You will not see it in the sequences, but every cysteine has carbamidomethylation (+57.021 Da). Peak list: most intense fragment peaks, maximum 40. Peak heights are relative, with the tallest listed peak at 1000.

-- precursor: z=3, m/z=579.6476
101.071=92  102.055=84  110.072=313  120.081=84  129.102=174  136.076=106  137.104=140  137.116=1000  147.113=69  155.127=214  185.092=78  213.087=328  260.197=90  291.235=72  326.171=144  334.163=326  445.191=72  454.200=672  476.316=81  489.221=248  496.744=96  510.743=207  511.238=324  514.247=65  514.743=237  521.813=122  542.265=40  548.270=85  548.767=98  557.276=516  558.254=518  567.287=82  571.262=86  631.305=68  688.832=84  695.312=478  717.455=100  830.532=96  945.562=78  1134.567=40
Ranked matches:
- FR[Label:13C(6)15N(4)]EDHPDLIQNAK[Label:13C(6)15N(2)]K[Label:13C(6)15N(2)]: secure
Mods: a heavy SILAC label on R2, a heavy SILAC label on K13 and a heavy SILAC label on K14
Molecular formula: C57[13C]18H119N15[15N]8O23
Explained intensity: 64%
Cleavages seen: 9 of 13
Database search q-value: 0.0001
Protein: Nucleolar transcription factor 1 (UBTF, P17480)
Order not fixed by the main ion series: F1-D4, N11-A12
Assigned peaks: imm. Q at 101.07, imm. E at 102.06, imm. H at 110.07, imm. F at 120.08, y1-H2O at 137.12, y1 at 155.13, PD-CO internal at 185.09, PD internal at 213.09, y2 at 291.24, PDL internal at 326.17, b7-H2O++ at 445.19, b7++ at 454.20, y4 at 476.32, b8++ at 510.74, y9++ at 521.81, b4 at 558.25, b9++ at 567.29, b10++ at 631.31, b5 at 695.31, y6 at 717.46, y7 at 830.53, y8 at 945.56

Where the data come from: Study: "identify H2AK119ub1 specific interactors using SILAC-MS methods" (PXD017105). Source species: Homo sapiens. Sample conditions: strain: HEK293T; material: nuclear extract pull-down; extract: mononucleosome pull-down, in-gel digest; bait: H2AK119ub1 mononucleosome and unmodified H2A mononucleosome mixed. enzyme=trypsin. Instrument: Q Exactive; fragmentation: HCD.